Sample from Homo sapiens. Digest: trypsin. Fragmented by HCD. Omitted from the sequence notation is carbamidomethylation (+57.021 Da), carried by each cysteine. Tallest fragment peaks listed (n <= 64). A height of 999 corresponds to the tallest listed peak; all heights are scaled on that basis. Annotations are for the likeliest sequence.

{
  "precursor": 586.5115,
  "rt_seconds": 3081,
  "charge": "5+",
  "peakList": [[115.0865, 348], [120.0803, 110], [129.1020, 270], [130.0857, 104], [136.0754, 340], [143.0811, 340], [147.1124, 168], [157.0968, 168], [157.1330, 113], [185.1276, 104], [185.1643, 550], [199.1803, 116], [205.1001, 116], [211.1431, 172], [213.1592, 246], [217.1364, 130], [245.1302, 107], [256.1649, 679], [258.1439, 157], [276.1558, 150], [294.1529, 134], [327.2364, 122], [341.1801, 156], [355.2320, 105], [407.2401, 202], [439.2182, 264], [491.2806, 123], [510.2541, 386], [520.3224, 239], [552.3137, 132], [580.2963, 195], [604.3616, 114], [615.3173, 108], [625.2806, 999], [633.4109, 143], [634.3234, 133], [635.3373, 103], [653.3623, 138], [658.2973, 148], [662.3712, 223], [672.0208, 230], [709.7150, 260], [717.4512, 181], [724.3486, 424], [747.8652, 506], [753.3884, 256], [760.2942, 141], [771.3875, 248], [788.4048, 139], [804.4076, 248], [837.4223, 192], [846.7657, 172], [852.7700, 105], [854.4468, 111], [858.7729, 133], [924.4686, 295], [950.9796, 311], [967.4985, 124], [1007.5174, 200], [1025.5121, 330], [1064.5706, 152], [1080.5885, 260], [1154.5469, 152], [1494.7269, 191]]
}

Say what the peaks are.
a2 (115.0865), y1-H2O (129.1020), y1-NH3 (130.0857), immonium Y (136.0754), b2 (143.0811), y1 (147.1124), internal-VG (157.0968), internal-AL-CO (157.1330), internal-AL (185.1276), internal-LV-CO (185.1643), internal-LP (211.1431), internal-LV (213.1592), internal-MI-CO (217.1364), internal-MI (245.1302), b3 (256.1649), y2-H2O (258.1439), y2 (276.1558), internal-GHV (294.1529), a4 (327.2364), internal-PDK (341.1801), b4 (355.2320), internal-IGHV (407.2401), y3 (439.2182), y4 (510.2541), b7-H2O (552.3137), y16^3+ (615.3173), y5 (625.2806), y17^3+ (634.3234), b19^3+ (635.3373), b8-H2O (653.3623), internal-PDKETS (658.2973), y18^3+ (672.0208), y19^3+ (709.7150), y6 (724.3486), y13^2+ (747.8652), y20^3+ (753.3884), y14^2+ (804.4076), y7 (837.4223), y24^3+ (858.7729), y8 (924.4686), y17^2+ (950.9796), y18^2+ (1007.5174), y9 (1025.5121), y10 (1154.5469), y13 (1494.7269)

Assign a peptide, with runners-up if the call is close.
{"AALVGGTTMIIGHVLPDKETSLVDAYEK": "99%"}

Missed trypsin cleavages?
Cleavage did not occur after K18; the total is 1.

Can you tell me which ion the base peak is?
Peak m/z 625.2806 -> y5: the last 5 residues (DAYEK), charge 1+.

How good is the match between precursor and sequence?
-3.5 ppm, based on a calculated m/z of 586.5136.

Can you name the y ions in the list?
y1, y2, y3, y4, y5, y6, y7, y8, y9, y10, y13, y14, y16, y17, y18, y19, y20 and y24.